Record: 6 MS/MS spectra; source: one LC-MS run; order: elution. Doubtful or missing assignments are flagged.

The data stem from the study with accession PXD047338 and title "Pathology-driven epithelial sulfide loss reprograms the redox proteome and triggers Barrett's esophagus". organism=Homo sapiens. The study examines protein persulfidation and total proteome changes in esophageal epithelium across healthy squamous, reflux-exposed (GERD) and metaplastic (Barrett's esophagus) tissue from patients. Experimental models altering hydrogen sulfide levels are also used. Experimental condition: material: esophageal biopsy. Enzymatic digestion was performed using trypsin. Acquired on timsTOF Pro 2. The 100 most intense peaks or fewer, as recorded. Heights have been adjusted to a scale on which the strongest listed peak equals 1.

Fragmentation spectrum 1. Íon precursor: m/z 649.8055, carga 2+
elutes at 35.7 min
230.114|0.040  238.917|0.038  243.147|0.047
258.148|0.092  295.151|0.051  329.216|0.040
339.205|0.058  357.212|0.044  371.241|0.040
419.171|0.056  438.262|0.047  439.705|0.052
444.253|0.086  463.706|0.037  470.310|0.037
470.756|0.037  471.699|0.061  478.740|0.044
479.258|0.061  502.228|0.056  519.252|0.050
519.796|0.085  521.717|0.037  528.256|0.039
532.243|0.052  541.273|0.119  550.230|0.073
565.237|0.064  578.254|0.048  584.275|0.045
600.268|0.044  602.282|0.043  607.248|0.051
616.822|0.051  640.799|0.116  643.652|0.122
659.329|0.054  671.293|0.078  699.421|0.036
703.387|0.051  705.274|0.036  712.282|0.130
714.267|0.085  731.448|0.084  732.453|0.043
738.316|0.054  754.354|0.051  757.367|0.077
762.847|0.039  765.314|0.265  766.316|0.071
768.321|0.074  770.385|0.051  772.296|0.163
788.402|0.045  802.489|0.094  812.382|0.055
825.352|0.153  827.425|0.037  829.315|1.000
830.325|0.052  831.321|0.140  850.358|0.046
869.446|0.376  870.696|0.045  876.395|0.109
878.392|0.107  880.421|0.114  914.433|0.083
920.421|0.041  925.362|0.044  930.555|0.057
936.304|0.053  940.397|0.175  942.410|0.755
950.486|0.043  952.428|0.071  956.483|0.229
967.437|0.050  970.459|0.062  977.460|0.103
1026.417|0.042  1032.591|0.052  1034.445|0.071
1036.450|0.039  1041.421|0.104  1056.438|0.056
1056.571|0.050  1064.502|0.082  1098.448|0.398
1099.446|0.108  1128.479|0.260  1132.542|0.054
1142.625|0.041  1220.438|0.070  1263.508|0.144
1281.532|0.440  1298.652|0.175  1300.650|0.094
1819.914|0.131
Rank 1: VASVLGTM(+31.99)EM(+15.99)GR 85%
Chemical formula: C51H91N15O20S2
Marked peaks:
258.148,b3
329.216,a4
339.205,b4-18
357.212,b4
439.705,y8-64(2+)
471.699,y8(2+)
600.268,y11(2+)
607.248,y5-64
640.799,p-18(2+)
765.314,y7-64
766.316,y7-64 13C
772.296,y6
829.315,y7
830.325,y7 13C
920.421,b9
925.362,y8-17
942.410,y8
1064.502,y10-64
1128.479,y10

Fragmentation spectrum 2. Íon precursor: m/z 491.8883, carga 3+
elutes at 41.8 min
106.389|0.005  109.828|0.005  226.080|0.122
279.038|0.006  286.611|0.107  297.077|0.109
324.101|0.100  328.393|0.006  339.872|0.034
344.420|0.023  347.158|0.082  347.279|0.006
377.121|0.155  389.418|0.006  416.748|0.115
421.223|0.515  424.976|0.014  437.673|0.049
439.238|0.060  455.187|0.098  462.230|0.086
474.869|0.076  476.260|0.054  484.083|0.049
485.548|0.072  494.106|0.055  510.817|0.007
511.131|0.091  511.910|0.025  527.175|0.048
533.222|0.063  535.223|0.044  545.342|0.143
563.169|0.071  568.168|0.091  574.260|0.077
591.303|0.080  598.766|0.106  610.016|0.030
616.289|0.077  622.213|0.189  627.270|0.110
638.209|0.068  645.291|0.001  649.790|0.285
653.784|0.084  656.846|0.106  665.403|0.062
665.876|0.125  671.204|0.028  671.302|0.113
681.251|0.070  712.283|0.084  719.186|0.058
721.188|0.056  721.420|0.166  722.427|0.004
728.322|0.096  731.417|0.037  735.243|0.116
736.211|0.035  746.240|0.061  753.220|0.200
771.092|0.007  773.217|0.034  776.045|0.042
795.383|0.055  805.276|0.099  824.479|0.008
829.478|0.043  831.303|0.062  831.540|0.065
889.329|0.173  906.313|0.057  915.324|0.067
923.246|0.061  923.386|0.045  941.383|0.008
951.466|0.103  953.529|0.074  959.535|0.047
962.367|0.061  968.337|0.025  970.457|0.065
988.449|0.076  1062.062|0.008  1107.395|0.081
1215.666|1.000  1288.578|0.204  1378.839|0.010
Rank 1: NAGNEQDLGIQYK + an aluminium ion in place of three protons (+23.958 Da) (site open) 40%
Marked peaks:
226.080,b3-17
591.303,y5-17
616.289,y10(2+)
671.302,y12-18(2+)
721.420,y6
722.427,y6 13C
736.211,b7-17
906.313,b9-17
970.457,y8-18
988.449,y8
1288.578,y11

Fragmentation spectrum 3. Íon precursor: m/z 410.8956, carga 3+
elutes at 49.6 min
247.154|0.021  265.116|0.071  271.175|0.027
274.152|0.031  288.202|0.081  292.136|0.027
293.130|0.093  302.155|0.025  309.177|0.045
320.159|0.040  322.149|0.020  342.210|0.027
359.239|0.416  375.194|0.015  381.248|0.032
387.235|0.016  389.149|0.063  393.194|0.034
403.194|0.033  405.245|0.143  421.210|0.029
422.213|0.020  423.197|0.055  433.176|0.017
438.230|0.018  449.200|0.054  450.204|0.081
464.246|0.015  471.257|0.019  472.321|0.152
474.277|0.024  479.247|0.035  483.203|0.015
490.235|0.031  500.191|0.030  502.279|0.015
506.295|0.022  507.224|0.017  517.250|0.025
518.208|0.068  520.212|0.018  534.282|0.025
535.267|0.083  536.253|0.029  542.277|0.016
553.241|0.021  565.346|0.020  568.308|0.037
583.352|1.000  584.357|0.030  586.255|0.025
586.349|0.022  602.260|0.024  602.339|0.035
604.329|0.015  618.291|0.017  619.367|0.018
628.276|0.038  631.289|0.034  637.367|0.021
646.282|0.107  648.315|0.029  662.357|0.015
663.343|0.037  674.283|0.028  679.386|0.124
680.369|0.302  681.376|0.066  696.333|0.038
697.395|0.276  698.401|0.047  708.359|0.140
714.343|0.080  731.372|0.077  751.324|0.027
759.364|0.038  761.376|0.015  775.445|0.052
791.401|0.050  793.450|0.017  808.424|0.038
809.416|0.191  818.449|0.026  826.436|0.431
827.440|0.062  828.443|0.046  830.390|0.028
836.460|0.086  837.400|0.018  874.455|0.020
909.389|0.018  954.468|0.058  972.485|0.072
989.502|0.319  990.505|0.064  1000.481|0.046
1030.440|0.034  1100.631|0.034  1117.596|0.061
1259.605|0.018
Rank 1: LKYENE(-18.01)LALR 90%
Chemical formula: C56H91N15O16
Marked peaks:
271.175,y2-17
288.202,y2
342.210,y3-17
359.239,y3
387.235,b3-18
405.245,b3
472.321,y4
506.295,a4
534.282,b4
565.346,y5-18
583.352,y5
584.357,y5 13C
679.386,y6-18
680.369,y6-17
681.376,y6-17 13C
697.395,y6
698.401,y6 13C
731.372,a6
759.364,b6
808.424,y7-18
809.416,y7-17
826.436,y7
827.440,y7 13C
828.443,y7 13C2
972.485,y8-17
989.502,y8
990.505,y8 13C
1117.596,y9

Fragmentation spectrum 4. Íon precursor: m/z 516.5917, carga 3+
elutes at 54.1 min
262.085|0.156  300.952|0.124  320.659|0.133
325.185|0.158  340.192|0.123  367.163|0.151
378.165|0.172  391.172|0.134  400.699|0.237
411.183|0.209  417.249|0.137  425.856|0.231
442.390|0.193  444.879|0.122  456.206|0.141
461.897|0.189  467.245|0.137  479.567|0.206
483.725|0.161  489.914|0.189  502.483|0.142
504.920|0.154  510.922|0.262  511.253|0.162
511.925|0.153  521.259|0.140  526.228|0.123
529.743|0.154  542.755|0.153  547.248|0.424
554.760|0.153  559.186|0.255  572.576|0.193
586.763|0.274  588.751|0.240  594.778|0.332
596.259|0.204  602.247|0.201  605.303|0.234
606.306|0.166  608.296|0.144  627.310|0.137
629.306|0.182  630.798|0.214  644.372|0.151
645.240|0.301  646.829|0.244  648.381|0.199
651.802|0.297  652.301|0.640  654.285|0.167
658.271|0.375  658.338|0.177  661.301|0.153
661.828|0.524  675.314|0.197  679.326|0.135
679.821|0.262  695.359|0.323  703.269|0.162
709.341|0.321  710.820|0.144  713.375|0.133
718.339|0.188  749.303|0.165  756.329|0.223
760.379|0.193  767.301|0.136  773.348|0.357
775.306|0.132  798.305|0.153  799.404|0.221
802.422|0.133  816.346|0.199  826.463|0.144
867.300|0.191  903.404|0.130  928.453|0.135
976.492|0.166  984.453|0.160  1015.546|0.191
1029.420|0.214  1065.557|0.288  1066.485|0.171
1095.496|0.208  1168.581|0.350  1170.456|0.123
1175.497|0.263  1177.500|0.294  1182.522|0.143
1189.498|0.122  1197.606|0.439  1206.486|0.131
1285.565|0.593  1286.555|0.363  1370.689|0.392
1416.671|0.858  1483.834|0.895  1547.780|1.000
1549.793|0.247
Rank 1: LLKEYQELM(+15.99)NVK, carrying an aluminium ion in place of three protons (+23.958 Da) at an undetermined site 85%
Marked peaks:
456.206,b7-17(2+)
510.922,p-17(3+)
511.253,p-17(3+) 13C
521.259,b8(2+)
588.751,y9-17(2+)
594.778,b9(2+)
629.306,y10-64(2+)
651.802,b10(2+)
652.301,y10-18(2+)
661.301,y10(2+)
709.341,y11-17(2+)
799.404,b6
928.453,b7
1175.497,y9-18
1285.565,b10-17
1370.689,y11-64
1416.671,y11-18

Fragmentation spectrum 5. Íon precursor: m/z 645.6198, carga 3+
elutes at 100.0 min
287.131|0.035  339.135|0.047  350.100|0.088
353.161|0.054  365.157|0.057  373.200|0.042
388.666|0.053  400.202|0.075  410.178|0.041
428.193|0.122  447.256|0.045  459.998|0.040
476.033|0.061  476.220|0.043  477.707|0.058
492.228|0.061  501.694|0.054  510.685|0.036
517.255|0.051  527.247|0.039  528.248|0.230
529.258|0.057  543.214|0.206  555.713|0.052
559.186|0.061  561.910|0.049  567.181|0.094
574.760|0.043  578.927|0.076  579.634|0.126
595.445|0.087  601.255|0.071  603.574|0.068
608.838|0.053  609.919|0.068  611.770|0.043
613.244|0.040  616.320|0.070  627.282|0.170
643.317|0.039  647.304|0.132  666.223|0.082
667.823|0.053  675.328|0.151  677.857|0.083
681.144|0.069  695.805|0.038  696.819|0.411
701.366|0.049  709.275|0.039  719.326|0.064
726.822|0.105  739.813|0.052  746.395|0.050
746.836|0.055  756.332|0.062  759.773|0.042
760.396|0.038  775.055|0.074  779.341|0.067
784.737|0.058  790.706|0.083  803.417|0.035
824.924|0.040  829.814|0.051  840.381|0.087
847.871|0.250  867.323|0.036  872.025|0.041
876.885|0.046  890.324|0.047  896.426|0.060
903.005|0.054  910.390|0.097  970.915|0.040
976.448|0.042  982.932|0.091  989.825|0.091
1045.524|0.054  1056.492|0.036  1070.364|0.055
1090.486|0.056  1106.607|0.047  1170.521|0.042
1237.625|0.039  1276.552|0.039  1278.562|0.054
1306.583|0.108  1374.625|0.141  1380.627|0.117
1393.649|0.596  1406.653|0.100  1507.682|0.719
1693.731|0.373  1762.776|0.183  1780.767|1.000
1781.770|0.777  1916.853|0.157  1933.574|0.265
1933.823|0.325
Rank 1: unassigned

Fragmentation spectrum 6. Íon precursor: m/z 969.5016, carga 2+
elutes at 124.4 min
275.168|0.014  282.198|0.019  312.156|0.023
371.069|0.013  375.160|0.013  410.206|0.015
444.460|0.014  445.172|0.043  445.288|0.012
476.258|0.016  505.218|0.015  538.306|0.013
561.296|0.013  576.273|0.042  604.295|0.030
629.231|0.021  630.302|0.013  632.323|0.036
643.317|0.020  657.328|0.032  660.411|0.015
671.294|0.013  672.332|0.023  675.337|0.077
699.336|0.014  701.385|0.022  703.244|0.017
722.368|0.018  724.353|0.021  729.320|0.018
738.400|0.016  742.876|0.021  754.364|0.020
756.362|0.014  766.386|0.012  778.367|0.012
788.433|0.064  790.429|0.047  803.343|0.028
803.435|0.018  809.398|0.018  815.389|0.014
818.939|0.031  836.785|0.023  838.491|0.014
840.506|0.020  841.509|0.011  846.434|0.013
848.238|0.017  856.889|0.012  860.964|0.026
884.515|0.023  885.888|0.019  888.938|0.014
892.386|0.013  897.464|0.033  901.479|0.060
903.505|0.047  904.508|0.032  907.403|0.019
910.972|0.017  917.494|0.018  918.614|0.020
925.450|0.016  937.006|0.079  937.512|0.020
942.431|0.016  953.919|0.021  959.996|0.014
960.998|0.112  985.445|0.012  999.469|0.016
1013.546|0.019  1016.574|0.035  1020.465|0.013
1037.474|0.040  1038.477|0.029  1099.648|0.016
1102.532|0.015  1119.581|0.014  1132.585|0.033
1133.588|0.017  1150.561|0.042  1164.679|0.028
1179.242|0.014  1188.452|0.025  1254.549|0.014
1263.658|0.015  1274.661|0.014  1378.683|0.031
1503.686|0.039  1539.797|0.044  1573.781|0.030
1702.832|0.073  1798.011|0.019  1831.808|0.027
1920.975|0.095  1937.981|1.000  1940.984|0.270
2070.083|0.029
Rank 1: DLSM(+15.99)IVLLPNEIDGLQK and an aluminium ion in place of three protons (+23.958 Da), position not fixed by the fragments 40%
Marked peaks:
275.168,y2
445.172,b4-18
576.273,b5
632.323,y11(2+)
657.328,b6-18
675.337,b6
738.400,y13(2+)
788.433,b7
846.434,y15-18(2+)
960.998,p-17(2+)
1020.465,y9-17
1037.474,y9
1038.477,y9 13C
1150.561,y10
1263.658,y11
1378.683,b12
1937.981,p